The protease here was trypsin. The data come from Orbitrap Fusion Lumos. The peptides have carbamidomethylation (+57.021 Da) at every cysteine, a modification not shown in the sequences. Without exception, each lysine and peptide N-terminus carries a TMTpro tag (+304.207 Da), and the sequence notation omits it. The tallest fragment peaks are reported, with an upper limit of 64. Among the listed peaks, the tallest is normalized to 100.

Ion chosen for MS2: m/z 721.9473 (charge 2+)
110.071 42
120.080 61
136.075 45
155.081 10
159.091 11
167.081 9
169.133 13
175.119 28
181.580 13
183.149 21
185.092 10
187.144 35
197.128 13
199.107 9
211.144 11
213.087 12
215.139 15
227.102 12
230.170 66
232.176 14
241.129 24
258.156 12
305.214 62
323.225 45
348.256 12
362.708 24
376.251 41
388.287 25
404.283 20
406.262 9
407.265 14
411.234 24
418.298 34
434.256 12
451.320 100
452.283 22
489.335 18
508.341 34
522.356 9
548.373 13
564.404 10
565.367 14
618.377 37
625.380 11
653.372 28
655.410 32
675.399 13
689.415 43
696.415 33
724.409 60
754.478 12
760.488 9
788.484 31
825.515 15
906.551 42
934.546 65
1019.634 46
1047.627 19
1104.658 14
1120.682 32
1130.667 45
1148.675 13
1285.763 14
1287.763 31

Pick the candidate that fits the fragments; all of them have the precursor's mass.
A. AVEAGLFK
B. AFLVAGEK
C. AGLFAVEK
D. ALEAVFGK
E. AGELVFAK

D fits best.

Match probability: 99%
Assigned peaks:
- 120.080: Imm-F
- 305.214: whole tag
- 348.256: a1
- 376.251: b1
- 451.320: y1
- 489.335: b2
- 508.341: y2
- 618.377: b3
- 655.410: y3
- 689.415: b4
- 754.478: y4
- 760.488: a5
- 788.484: b5
- 825.515: y5